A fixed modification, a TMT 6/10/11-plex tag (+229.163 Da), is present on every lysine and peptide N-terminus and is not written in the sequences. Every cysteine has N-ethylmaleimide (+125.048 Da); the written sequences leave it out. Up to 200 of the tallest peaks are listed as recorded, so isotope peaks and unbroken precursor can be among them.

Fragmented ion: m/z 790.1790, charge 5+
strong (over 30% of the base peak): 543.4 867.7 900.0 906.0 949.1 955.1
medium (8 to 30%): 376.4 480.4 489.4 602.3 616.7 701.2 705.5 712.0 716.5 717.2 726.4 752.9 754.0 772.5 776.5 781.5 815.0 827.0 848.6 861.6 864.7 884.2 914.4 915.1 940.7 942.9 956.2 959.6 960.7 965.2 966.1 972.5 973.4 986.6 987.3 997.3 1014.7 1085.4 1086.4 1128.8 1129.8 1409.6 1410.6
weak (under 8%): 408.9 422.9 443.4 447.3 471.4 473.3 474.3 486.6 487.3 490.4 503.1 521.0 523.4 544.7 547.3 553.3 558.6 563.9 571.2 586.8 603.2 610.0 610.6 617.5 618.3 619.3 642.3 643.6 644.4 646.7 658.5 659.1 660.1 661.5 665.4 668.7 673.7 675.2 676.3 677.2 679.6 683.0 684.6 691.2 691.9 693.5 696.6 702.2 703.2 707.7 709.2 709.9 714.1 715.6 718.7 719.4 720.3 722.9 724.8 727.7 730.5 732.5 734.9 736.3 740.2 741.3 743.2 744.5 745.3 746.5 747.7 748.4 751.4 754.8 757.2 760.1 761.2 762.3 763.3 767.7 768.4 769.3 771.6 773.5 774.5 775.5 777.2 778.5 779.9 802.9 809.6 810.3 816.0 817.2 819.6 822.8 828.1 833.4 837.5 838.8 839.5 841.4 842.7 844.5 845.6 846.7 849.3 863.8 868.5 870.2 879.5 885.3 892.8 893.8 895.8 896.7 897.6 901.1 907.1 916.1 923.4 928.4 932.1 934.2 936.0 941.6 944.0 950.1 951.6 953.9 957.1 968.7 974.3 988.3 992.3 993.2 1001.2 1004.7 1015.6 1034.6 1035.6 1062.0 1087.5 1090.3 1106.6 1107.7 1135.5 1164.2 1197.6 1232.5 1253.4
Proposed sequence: AEWCQIFDGTDACVTPVLTFEEALHHQHNR (prob. 99%)
Elemental formula: C172[13C]4H257N46[15N]O53S2 | Calculated monoisotopic mass: 3945.8406 Da | Precursor mass error: +4.6 ppm | Share of listed intensity explained: 28% | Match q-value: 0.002 | Protein's organism: Mus musculus | Observed mass: 3945.859 Da | Order taken from the database: A1-C4, D11-A12, P16-R30
Peaks accounted for:
m/z 543.4: b6++
m/z 752.9: y18+++
m/z 815.0: y20+++
m/z 844.5: b4
m/z 848.6: y21+++
m/z 867.7: y22+++
m/z 900.0: y23-H2O+++
m/z 906.0: y23+++
m/z 914.4: y15++
m/z 955.1: y24+++
m/z 965.2: y16++
m/z 972.5: b5
m/z 973.4: b5 iso1
m/z 1014.7: y17++
m/z 1085.4: b6
m/z 1086.4: b6 iso1
m/z 1128.8: y18++
m/z 1232.5: b7

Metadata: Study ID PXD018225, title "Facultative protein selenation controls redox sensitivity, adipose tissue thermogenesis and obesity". Sample species: Mus musculus. Digestion of the proteins employed trypsin. How were the spectra acquired? On LTQ Orbitrap Velos, using CID. MS2 resolution: low (0.5 m/z tolerance).